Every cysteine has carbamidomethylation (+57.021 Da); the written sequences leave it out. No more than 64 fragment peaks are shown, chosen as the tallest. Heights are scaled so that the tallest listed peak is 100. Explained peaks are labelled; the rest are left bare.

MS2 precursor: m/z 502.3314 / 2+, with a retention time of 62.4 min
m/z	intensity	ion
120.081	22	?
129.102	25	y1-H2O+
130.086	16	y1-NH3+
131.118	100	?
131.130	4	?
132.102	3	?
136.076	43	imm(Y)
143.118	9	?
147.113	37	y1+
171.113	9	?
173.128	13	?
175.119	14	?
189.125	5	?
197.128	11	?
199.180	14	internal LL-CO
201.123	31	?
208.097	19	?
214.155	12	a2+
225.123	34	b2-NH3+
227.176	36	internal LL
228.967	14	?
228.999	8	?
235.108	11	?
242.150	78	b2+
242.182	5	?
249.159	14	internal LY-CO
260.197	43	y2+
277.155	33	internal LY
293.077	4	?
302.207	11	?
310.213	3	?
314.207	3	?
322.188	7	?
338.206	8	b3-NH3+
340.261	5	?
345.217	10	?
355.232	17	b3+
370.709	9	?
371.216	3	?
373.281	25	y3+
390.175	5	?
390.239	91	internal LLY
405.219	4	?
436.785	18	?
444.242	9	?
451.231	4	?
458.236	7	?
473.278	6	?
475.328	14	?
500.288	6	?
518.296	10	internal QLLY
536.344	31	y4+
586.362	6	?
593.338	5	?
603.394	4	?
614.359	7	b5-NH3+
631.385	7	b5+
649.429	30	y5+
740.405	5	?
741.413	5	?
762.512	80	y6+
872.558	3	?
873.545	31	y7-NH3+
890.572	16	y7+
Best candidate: LQLLYIIK (99%)
Mods: none
Explained intensity: 63%
Bonds covered: 7 of 7
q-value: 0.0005
Neutral mass: 1002.648 Da
Residues whose order the peaks leave open: none

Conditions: Experimental condition: organism: Metallosphaera javensis; material: whole cells; treatment: none (host monoculture). The proteins underwent trypsin digestion. These are HCD spectra acquired on Orbitrap Exploris 480.